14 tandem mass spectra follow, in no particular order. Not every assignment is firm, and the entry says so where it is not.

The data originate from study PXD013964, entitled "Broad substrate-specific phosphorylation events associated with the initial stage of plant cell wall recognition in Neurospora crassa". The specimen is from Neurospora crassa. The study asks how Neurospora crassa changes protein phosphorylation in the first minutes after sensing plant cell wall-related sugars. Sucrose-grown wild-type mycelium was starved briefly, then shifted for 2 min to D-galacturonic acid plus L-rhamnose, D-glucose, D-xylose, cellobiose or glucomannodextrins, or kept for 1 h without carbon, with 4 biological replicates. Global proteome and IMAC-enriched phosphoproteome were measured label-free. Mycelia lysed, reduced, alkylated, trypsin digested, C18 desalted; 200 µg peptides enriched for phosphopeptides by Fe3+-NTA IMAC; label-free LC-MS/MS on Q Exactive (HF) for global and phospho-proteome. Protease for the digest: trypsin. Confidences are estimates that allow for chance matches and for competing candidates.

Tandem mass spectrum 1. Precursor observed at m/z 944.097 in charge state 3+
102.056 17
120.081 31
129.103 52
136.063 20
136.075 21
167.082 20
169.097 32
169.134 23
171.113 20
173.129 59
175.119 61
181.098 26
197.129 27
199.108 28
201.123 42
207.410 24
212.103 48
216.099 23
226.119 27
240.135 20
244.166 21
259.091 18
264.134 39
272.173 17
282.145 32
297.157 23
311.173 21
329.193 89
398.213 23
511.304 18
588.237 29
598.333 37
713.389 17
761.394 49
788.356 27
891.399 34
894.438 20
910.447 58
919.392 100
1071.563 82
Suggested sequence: SRNDDLSMPTTVENTPNVYSLS(+79.97)PGR
ID confidence: probable, 90%
Alternatives: -
Protein match: non-specific serine/threonine protein kinase (stk-34, Q7S622)
Interpreted peaks: 102.056 [immonium E], 136.075 [immonium Y], 175.119 [y1+], 311.173 [PNV internal], 329.193 [y3+], 398.213 [y4-H3PO4+], 511.304 [y5-H3PO4+], 588.237 [b5+], 598.333 [y6-H3PO4+], 761.394 [y7-H3PO4+], 788.356 [b7+], 891.399 [a8+], 919.392 [b8+], 1071.563 [y10-H3PO4+]

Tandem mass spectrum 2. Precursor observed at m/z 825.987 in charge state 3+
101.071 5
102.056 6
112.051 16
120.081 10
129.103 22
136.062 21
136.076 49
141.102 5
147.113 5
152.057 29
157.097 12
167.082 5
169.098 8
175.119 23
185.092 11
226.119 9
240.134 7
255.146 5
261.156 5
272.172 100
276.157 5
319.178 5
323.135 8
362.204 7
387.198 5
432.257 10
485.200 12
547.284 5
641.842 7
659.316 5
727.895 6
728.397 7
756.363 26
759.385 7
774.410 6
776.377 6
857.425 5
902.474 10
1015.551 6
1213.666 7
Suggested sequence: YS(+79.97)FDSTASTSADDEYPASNDPR
ID confidence: unlikely, 10%
Alternatives: YSFDSTASTS(+79.97)ADDEYPASNDPR, unlikely, 10%; YSFDSTAS(+79.97)TSADDEYPASNDPR, unlikely, 10%; YSFDS(+79.97)TASTSADDEYPASNDPR, unlikely, 10%
Same sequence; the site is what is uncertain.
Interpreted peaks for the leading candidate: 102.056 [immonium E], 120.081 [immonium F], 136.076 [immonium Y], 141.102 [PA-CO internal], 169.098 [PA internal], 175.119 [y1+], 255.146 [y2-NH3+], 272.172 [y2+], 387.198 [y3+], 485.200 [PASND internal], 659.316 [y6+], 756.363 [y7+]

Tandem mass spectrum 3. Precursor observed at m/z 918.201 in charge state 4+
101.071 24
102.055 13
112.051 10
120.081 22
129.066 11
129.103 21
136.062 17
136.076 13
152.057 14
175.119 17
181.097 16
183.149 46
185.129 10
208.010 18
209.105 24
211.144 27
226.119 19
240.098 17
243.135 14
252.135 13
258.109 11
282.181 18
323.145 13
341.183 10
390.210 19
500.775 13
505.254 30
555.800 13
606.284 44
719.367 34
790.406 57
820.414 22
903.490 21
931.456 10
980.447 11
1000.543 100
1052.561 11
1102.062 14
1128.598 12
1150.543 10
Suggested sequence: AHNLS(+79.97)PFAPQPSRVS(+79.97)PLPTAALEQPIALSETGGR
ID confidence: likely, 75%
Alternatives: AHNLS(+79.97)PFAPQPS(+79.97)RVSPLPTAALEQPIALSETGGR, unlikely, 15%
Same sequence; the site is what is uncertain.
Protein match: Uncharacterized protein (NCU05265, Q7S8C0)
Interpreted peaks for the leading candidate: 101.071 [immonium Q], 102.055 [immonium E], 120.081 [immonium F], 175.119 [y1+], 183.149 [PL-CO internal], 185.129 [AL internal], 209.105 [b2+], 211.144 [PL internal], 226.119 [PQ internal], 240.098 [EQ-H2O internal], 243.135 [LE internal], 258.109 [EQ internal], 282.181 [PIA internal], 323.145 [b3+], 341.183 [PTAA internal], 390.210 [y4+], 500.775 [y10++], 505.254 [b5-H3PO4+], 555.800 [y11-H2O++], 606.284 [y6+], 719.367 [y7+], 790.406 [y8+], 820.414 [b8-H3PO4+], 903.490 [y9+], 931.456 [b17-H3PO4++], 980.447 [b17++], 1000.543 [y10+], 1128.598 [y11+], 1150.543 [b21++]

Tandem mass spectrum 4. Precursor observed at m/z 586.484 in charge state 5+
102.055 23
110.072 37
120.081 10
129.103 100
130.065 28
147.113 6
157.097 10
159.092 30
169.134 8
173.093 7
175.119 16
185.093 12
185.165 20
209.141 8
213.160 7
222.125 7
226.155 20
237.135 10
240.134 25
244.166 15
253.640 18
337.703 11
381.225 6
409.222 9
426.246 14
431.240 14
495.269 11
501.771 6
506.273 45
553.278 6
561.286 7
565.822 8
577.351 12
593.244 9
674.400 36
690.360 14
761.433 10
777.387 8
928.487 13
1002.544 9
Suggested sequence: RTS(+79.97)VSAESLKPVTDNSDNWSPPVHPK
ID confidence: possible, 50%
Alternatives: RT(+79.97)SVSAESLKPVTDNSDNWSPPVHPK, unlikely, 25%
Same sequence; the site is what is uncertain.
Interpreted peaks for the leading candidate: 102.055 [immonium E], 110.072 [immonium H], 129.103 [y1-H2O+], 147.113 [y1+], 159.092 [immonium W], 226.155 [y2-H2O+], 244.166 [y2+], 337.703 [y6++], 381.225 [y3+], 426.246 [b4-H3PO4+], 431.240 [PPVH internal], 577.351 [y5+], 593.244 [b5-H2O+], 674.400 [y6+], 761.433 [y7+]

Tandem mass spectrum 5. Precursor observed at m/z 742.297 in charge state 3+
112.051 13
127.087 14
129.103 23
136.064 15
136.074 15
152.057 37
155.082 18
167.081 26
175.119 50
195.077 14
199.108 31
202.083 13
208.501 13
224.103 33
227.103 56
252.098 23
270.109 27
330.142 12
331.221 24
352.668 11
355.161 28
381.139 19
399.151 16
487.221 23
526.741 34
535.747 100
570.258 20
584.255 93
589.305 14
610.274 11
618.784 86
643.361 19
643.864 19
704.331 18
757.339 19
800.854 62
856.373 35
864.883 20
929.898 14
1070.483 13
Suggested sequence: DGPEQSNYPS(+79.97)PPGDDEERR
ID confidence: confident, 99%
Alternatives: -
Protein match: Zn(2)-C6 fungal-type domain-containing protein (NCU01924, V5IQM8)
Interpreted peaks: 127.087 [GP-CO internal], 136.074 [immonium Y], 155.082 [GP internal], 175.119 [y1+], 199.108 [PE-CO internal], 202.083 [SN internal], 227.103 [PE internal], 252.098 [b3-H2O+], 270.109 [b3+], 330.142 [QSN internal], 331.221 [y2+], 352.668 [y5++], 355.161 [PEQ internal], 381.139 [b4-H2O+], 399.151 [b4+], 487.221 [y8++], 526.741 [y9-H2O++], 535.747 [y9++], 570.258 [y10-H3PO4++], 589.305 [y4+], 618.784 [y11-H3PO4++], 704.331 [y5+], 757.339 [y13-H3PO4++], 800.854 [y14-H3PO4++], 864.883 [y15-H3PO4++], 1070.483 [y9+]

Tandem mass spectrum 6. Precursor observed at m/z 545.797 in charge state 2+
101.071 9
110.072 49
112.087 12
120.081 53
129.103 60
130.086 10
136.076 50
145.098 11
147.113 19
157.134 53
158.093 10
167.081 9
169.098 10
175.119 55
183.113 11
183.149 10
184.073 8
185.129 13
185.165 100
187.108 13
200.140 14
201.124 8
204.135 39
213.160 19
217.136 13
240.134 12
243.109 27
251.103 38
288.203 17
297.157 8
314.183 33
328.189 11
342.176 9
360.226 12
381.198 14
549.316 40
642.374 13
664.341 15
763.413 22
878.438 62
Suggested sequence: VIDVDNFIR
ID confidence: confident, 99%
Alternatives: -
Protein match: HMG box domain-containing protein (NCU03126, Q7SFW9)
Interpreted peaks: 112.087 [immonium R-NH3], 120.081 [immonium F], 158.093 [y1-NH3+], 175.119 [y1+], 185.165 [a2+], 213.160 [b2+], 288.203 [y2+], 328.189 [b3+], 549.316 [y4+], 664.341 [y5+], 763.413 [y6+], 878.438 [y7+]

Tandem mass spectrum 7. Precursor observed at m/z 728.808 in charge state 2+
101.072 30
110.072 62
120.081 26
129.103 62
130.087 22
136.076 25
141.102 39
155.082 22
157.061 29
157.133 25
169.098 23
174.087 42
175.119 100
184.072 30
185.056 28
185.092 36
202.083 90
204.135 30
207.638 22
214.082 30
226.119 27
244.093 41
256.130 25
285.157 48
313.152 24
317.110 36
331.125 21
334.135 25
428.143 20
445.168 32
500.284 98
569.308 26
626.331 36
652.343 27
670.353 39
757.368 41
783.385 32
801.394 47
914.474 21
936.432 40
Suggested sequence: NSDQIMTS(+79.97)PLDR
ID confidence: probable, 95%
Alternatives: -
Protein match: Telomeric repeat-binding factor 2-interacting protein 1 (NCU04079, Q7RWN0)
Interpreted peaks: 101.072 [immonium Q], 174.087 [a2+], 175.119 [y1+], 184.072 [b2-H2O+], 185.056 [b2-NH3+], 202.083 [b2+], 244.093 [DQ internal], 317.110 [b3+], 331.125 [SDQ internal], 428.143 [b4-NH3+], 445.168 [b4+], 500.284 [y4+], 569.308 [y5-H3PO4+], 670.353 [y6-H3PO4+], 801.394 [y7-H3PO4+], 914.474 [y8-H3PO4+]

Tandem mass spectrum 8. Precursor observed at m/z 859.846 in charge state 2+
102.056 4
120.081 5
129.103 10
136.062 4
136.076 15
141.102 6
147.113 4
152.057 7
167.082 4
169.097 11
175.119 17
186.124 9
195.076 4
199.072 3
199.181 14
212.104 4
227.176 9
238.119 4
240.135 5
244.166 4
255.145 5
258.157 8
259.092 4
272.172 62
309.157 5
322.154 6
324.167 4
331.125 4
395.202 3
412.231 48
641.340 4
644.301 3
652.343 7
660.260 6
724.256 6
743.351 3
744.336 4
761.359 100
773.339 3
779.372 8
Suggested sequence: LLEET(+79.97)SELGDDDM(+15.99)R
ID confidence: possible, 45%
Alternatives: LLEETS(+79.97)ELGDDDM(+15.99)R, possible, 45%
Same sequence; the site is what is uncertain.
Protein match: CID domain-containing protein (NCU06470, Q7RYU9)
Interpreted peaks for the leading candidate: 102.056 [immonium E], 175.119 [y1+], 199.181 [a2+], 227.176 [b2+], 258.157 [y2-CH4SO+], 322.154 [y2+], 660.260 [y6-CH4SO+], 724.256 [y6+], 773.339 [y7-CH4SO+]

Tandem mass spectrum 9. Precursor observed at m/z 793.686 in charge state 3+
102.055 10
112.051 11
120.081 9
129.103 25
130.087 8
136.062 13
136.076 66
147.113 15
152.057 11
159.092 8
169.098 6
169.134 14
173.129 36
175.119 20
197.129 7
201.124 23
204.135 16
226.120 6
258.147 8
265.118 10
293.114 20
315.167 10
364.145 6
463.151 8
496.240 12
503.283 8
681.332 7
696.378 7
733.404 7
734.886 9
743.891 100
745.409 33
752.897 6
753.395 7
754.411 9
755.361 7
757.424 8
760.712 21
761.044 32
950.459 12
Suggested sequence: SLYEASPGGERTT(+79.97)PNGSVYEGK
ID confidence: unlikely, 30%
Alternatives: SLYEAS(+79.97)PGGERTTPNGSVYEGK, unlikely, 25%
Same sequence; the site is what is uncertain.
Interpreted peaks for the leading candidate: 102.055 [immonium E], 129.103 [y1-H2O+], 130.087 [y1-NH3+], 136.076 [immonium Y], 147.113 [y1+], 173.129 [a2+], 201.124 [b2+], 204.135 [y2+], 315.167 [y3-H2O+], 496.240 [y4+], 950.459 [y9+]

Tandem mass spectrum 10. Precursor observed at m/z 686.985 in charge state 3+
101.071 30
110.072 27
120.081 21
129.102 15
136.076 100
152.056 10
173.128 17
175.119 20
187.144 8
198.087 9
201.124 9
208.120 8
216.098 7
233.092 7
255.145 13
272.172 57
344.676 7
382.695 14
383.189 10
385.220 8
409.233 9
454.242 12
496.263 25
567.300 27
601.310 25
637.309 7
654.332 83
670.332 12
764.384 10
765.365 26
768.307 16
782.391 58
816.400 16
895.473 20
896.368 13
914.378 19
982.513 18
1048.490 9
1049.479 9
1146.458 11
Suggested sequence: IRDS(+79.97)FSQYSLQSASHPR
ID confidence: confident, 98%
Alternatives: -
Protein match: HSF-type DNA-binding domain-containing protein (hsf-2, Q7RV23)
Interpreted peaks: 101.071 [immonium Q], 110.072 [immonium H], 120.081 [immonium F], 136.076 [immonium Y], 173.128 [SL-CO internal], 175.119 [y1+], 198.087 [SQ-H2O internal], 201.124 [SL internal], 216.098 [SQ internal], 255.145 [y2-NH3+], 272.172 [y2+], 344.676 [b6-H3PO4++], 382.695 [y7-H2O++], 383.189 [y7-NH3++], 385.220 [b3+], 409.233 [y3+], 454.242 [b4-H3PO4+], 496.263 [y4+], 567.300 [y5+], 601.310 [b5-H3PO4+], 654.332 [y6+], 764.384 [y7-H2O+], 765.365 [y7-NH3+], 768.307 [b6-H2O+], 782.391 [y7+], 816.400 [b7-H3PO4+], 895.473 [y8+], 896.368 [b7-H2O+], 914.378 [b7+], 982.513 [y9+], 1146.458 [b9-H2O+]

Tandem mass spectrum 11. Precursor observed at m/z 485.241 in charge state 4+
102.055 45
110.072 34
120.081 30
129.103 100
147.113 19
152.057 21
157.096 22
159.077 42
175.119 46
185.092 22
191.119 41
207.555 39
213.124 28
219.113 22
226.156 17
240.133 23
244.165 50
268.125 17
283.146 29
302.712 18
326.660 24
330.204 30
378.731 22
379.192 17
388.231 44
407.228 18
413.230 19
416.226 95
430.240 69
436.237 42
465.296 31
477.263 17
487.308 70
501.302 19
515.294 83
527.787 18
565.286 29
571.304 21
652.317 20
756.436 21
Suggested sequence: RTSAVPSSTGAS(+79.97)PTKPSAR
ID confidence: confident, 98%
Alternatives: -
Protein match: ELK domain-containing protein (NCU04826, Q7S6K9)
Interpreted peaks: 175.119 [y1+], 388.231 [a4+], 413.230 [y8-H3PO4++], 416.226 [b4+], 430.240 [y4+], 477.263 [y10-H3PO4++], 515.294 [b5+], 527.787 [y11-H3PO4++], 571.304 [y12-H3PO4++], 756.436 [y7+]

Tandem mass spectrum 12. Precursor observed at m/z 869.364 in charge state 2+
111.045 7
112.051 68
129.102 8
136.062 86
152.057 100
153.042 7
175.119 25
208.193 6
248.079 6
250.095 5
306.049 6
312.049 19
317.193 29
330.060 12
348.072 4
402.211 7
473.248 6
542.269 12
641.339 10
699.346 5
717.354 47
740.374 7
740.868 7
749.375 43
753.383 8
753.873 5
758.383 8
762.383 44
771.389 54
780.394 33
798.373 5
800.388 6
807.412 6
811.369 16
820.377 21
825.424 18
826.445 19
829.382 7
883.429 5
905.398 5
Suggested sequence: SASRAS(+79.97)VTT(+79.97)PTSDAAR
ID confidence: likely, 70%
Alternatives: SASRASVT(+79.97)T(+79.97)PTSDAAR, unlikely, 15%
Same sequence; the site is what is uncertain.
Protein match: ELK domain-containing protein (NCU04826, Q7S6K9)
Interpreted peaks for the leading candidate: 175.119 [y1+], 317.193 [y3+], 402.211 [b4+], 473.248 [b5+], 542.269 [b6-H3PO4+], 641.339 [b7-H3PO4+], 699.346 [y7-H2O+], 717.354 [y7+], 800.388 [y8-H3PO4+], 820.377 [precursor-H3PO4++]

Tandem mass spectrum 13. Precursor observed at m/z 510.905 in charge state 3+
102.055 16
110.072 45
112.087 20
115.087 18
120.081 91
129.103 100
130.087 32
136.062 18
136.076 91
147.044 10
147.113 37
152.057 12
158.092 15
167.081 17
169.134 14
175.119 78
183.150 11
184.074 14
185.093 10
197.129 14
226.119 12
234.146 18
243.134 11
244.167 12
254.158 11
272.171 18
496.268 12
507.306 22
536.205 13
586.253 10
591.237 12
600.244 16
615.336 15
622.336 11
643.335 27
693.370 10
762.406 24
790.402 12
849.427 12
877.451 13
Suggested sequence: KAS(+79.97)SAEPSADFGKR
ID confidence: possible, 45%
Alternatives: KASS(+79.97)AEPSADFGKR, unlikely, 35%; KASSAEPS(+79.97)ADFGKR, unlikely, 10%
Same sequence; the site is what is uncertain.
Protein match: Transcription factor RfeD (NCU02739, Q7SGB0)
Interpreted peaks for the leading candidate: 102.055 [immonium E], 112.087 [immonium R-NH3], 120.081 [immonium F], 158.092 [y1-NH3+], 175.119 [y1+], 184.074 [b3++], 254.158 [y4++], 507.306 [y4+], 622.336 [y5+], 693.370 [y6+], 877.451 [y8+]

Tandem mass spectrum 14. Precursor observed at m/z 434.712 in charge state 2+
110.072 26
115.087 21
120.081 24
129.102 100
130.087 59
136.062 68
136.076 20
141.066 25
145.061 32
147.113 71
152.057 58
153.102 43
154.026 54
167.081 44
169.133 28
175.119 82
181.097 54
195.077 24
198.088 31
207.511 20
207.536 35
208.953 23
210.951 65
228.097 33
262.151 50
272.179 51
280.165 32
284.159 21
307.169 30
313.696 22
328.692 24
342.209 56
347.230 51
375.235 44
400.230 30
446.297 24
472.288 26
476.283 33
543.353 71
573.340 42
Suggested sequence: SGT(+79.97)PVSLK
ID confidence: confident, 98%
Alternatives: -
Protein match: 5-Methylcytosine G/T mismatch-specific DNA glycosylase (NCU01984, Q7SE76)
Interpreted peaks: 129.102 [y1-H2O+], 130.087 [y1-NH3+], 145.061 [b2+], 147.113 [y1+], 228.097 [b3-H3PO4+], 272.179 [y5++], 284.159 [PVS internal], 313.696 [y6-H3PO4++], 342.209 [y7-H3PO4++], 347.230 [y3+], 446.297 [y4+], 543.353 [y5+]